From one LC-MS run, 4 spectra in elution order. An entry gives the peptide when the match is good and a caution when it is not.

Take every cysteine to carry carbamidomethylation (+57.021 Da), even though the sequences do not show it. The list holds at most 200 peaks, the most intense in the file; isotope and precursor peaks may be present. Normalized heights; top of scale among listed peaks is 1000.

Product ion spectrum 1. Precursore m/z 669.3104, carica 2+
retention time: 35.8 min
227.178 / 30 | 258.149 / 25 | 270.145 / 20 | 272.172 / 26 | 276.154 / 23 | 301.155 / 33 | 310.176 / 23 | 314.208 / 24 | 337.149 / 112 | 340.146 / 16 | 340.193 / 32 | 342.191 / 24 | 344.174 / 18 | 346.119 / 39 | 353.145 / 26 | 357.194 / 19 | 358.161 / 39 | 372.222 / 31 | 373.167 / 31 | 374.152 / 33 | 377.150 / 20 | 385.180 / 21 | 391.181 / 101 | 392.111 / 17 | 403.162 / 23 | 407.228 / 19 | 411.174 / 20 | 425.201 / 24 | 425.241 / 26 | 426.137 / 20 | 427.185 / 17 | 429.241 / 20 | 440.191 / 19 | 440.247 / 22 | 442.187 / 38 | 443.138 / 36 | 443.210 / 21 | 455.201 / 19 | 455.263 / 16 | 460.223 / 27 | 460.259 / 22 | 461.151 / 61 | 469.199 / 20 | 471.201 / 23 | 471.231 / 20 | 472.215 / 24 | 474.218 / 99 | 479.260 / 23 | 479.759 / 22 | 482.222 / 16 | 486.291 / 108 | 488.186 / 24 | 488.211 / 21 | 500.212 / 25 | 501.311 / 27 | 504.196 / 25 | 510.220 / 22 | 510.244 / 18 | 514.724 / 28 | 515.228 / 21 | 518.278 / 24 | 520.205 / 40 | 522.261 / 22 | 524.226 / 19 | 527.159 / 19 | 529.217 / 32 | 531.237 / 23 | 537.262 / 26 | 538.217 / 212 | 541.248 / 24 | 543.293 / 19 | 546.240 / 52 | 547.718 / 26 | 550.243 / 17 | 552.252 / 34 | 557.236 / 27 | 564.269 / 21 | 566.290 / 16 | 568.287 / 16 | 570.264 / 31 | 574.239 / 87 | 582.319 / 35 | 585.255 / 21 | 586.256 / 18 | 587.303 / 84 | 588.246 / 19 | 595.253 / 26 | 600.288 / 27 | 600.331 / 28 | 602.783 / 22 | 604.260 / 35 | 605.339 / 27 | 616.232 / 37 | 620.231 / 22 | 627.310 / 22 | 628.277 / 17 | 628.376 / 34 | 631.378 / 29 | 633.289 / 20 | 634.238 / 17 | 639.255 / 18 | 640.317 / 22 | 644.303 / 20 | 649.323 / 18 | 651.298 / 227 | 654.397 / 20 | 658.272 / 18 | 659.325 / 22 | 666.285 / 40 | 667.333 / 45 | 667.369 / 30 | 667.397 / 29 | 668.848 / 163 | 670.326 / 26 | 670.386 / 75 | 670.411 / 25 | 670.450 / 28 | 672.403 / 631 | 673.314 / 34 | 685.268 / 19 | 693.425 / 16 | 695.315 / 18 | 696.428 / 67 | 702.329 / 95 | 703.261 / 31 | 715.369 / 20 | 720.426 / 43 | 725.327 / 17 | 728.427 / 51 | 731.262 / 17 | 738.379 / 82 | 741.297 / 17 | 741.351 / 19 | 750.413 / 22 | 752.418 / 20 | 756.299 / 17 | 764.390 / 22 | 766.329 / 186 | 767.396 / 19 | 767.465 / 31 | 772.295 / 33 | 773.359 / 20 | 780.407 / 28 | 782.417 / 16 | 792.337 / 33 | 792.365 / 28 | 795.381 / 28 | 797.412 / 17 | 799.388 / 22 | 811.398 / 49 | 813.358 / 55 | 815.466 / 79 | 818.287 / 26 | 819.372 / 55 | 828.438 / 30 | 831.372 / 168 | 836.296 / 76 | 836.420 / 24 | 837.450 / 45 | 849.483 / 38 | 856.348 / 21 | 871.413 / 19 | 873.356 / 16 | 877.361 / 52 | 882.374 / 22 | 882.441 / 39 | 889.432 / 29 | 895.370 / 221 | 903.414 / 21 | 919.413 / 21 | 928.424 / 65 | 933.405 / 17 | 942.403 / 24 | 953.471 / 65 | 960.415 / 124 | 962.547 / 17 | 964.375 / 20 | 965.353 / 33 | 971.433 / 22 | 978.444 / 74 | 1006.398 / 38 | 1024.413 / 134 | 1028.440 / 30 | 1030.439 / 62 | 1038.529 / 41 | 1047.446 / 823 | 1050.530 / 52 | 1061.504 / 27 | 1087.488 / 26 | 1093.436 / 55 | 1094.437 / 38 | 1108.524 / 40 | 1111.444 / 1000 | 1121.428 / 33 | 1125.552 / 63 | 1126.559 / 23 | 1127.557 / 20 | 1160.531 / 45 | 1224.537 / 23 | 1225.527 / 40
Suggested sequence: none found

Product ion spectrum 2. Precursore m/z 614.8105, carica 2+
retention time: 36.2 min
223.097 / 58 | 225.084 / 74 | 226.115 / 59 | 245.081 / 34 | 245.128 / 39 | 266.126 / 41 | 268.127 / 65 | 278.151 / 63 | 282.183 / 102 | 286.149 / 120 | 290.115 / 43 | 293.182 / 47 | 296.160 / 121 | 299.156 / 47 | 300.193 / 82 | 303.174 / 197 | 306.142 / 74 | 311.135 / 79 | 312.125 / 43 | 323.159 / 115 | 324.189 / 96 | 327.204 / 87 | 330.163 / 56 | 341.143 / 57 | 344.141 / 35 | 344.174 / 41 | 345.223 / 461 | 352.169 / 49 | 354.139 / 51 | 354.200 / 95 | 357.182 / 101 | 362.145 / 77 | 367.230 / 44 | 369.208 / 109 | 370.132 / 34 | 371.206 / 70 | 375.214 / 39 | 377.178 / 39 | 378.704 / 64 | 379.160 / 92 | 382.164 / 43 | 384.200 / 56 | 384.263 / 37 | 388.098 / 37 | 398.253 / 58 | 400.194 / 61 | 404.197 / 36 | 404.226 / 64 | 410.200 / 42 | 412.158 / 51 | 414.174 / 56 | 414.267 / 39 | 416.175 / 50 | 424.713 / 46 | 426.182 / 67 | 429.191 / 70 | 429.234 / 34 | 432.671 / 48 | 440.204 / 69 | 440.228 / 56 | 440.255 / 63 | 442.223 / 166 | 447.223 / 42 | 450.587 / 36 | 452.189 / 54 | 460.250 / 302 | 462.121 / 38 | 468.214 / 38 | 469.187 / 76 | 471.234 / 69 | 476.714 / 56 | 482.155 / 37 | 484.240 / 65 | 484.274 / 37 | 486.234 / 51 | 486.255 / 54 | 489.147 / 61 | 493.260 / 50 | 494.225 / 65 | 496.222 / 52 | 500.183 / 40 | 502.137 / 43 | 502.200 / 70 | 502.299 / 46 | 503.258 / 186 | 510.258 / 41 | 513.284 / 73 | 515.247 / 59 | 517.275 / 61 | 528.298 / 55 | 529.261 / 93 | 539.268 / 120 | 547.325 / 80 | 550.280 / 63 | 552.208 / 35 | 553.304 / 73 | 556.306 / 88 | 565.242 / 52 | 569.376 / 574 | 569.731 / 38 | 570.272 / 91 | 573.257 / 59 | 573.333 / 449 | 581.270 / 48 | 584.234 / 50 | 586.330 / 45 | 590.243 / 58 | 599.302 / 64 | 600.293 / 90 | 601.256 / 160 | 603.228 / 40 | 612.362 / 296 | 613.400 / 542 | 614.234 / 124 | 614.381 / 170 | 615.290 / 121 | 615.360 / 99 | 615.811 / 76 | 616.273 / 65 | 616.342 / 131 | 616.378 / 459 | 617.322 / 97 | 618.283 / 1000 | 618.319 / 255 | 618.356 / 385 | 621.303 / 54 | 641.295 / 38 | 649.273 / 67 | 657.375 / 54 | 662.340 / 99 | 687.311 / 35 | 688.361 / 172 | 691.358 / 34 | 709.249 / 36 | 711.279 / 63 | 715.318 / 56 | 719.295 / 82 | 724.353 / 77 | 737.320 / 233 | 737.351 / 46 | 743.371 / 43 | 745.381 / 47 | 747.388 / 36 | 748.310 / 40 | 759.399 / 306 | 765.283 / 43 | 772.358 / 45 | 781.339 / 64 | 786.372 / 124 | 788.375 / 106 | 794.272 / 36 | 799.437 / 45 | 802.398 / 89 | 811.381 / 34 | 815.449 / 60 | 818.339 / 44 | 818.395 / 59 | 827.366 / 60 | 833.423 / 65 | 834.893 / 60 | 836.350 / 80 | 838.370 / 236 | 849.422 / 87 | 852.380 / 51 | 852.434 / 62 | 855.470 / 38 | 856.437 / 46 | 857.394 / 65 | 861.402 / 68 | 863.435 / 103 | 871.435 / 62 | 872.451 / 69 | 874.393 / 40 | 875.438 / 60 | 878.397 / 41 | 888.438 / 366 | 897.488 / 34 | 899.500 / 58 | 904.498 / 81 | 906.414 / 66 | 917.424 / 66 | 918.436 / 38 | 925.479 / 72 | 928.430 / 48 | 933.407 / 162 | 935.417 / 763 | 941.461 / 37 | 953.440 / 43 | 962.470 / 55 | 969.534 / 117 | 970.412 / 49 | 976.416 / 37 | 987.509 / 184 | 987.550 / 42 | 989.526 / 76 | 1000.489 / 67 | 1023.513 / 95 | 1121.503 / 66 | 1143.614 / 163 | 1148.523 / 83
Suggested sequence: GTDVPADALVDR
Confidence: medium
Also possible: -
Matched peaks: 502.299 [y4], 573.333 [y5 +A], 688.361 [y6 +D], 759.399 [y7 +A], 856.437 [y8 +P], 371.206 [y3-H2O], 556.306 [y5-NH3]

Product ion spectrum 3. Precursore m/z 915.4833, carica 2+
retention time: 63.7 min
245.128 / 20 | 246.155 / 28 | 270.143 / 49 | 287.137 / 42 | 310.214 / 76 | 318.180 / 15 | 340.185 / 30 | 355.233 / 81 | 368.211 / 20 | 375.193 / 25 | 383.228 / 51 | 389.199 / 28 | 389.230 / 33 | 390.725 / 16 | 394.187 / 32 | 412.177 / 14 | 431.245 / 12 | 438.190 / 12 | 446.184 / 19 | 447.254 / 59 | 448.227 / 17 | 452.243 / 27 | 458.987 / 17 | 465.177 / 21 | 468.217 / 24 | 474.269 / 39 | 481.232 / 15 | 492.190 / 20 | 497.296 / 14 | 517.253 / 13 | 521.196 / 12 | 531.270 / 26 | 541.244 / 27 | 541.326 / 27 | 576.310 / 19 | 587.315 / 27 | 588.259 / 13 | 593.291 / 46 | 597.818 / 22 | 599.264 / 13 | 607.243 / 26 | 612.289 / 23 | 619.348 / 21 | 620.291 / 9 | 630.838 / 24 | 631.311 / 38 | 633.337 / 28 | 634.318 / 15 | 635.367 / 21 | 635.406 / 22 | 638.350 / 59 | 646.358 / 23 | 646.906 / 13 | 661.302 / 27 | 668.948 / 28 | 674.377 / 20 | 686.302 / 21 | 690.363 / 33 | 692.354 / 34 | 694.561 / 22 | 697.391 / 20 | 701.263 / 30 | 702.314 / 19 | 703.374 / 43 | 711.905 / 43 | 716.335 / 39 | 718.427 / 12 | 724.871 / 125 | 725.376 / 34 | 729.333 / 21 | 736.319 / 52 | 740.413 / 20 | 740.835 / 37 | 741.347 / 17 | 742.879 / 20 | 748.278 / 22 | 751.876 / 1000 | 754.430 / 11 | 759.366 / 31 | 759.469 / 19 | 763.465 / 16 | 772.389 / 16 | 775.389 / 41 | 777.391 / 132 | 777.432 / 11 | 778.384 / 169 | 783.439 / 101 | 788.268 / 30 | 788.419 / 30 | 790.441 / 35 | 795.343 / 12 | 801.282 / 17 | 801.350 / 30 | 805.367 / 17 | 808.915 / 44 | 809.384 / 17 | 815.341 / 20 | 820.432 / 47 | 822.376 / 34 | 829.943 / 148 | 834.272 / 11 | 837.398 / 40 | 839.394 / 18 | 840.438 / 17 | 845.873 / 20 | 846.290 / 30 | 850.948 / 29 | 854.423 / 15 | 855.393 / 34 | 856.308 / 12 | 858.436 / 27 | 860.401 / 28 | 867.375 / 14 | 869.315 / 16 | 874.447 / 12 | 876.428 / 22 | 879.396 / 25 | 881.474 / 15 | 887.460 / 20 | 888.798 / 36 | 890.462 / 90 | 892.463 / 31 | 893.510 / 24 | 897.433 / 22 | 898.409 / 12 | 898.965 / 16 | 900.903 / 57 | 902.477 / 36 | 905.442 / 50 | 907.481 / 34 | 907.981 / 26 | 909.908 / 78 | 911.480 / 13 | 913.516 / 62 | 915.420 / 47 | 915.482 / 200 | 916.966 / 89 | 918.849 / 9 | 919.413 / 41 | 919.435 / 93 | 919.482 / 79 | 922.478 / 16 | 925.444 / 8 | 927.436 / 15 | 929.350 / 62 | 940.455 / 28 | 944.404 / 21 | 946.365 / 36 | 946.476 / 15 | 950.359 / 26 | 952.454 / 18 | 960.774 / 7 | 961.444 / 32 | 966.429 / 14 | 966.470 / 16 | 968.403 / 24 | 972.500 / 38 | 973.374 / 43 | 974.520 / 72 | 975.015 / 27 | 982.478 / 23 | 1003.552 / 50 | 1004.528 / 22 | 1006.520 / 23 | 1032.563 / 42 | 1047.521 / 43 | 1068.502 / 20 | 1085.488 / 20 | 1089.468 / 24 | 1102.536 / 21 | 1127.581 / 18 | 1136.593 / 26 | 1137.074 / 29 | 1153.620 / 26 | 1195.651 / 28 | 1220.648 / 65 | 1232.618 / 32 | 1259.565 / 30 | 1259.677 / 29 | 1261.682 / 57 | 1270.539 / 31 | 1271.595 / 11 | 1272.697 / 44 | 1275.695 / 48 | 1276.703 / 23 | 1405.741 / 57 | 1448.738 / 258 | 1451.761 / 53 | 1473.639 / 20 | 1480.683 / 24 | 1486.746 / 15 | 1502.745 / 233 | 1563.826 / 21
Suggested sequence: unassigned
Some peaks fit a peptide that may have been co-isolated: ATPLPMSTLESLASSAVR, charge 2, m/z 915.98; its peaks: 270.143 [b3], 383.228 [b4], 790.441 [y8], 919.482 [y9], 1032.563 [y10], 1220.648 [y12], 1448.738 [y14], 1486.746 [b15]

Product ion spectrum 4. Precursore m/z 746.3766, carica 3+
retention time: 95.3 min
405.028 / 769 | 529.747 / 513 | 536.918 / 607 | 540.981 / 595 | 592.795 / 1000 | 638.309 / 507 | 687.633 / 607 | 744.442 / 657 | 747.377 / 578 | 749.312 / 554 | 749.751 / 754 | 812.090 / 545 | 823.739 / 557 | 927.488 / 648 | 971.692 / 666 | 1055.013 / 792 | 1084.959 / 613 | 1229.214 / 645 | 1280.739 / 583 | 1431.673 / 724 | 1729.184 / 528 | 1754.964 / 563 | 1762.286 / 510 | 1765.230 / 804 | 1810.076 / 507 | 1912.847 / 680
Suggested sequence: no confident match

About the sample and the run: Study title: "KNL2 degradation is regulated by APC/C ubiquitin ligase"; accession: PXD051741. Organism of origin: Arabidopsis thaliana. Sample details: extract: IgG bead affinity purification, in-gel tryptic digest. Protease used: trypsin. Data were collected on maXis.